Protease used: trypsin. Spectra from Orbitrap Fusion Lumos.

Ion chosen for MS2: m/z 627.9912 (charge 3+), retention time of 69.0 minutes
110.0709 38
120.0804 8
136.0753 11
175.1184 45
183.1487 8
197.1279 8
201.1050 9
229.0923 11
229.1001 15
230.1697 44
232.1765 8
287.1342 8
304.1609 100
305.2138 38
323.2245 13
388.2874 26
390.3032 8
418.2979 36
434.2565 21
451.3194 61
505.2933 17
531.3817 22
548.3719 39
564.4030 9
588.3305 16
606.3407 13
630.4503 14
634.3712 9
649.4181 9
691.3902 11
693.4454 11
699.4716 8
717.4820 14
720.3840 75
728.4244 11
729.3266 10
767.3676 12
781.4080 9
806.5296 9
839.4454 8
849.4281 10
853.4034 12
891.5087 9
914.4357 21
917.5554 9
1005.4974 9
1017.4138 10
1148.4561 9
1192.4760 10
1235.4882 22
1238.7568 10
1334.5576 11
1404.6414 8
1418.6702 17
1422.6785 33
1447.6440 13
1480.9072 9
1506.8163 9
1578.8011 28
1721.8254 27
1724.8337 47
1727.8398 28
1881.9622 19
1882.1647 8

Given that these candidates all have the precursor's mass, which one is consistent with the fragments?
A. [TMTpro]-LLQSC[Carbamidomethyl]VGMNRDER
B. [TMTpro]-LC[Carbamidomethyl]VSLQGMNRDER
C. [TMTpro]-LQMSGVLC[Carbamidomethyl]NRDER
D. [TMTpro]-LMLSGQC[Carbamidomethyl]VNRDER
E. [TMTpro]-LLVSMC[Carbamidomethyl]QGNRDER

E - [TMTpro]-LLVSMC[Carbamidomethyl]QGNRDER. b and y ions with a match: 5 for A, 4 for B, 4 for C, 4 for D and 7 for E.

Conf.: high
Interpreted peaks:
y1	175.1184
y2	304.1609
b1	418.2979
b2	531.3817
b3	630.4503
b4	717.4820
b11	1578.8011
y2-NH3	287.1342
y6-NH3	729.3266
y8-NH3	1017.4138
y9-NH3	1148.4561
y10-NH3	1235.4882
y11-NH3	1334.5576
y12-NH3	1447.6440
b4-H2O	699.4716
a1	390.3032
parent	1881.9622
intact tag	305.2138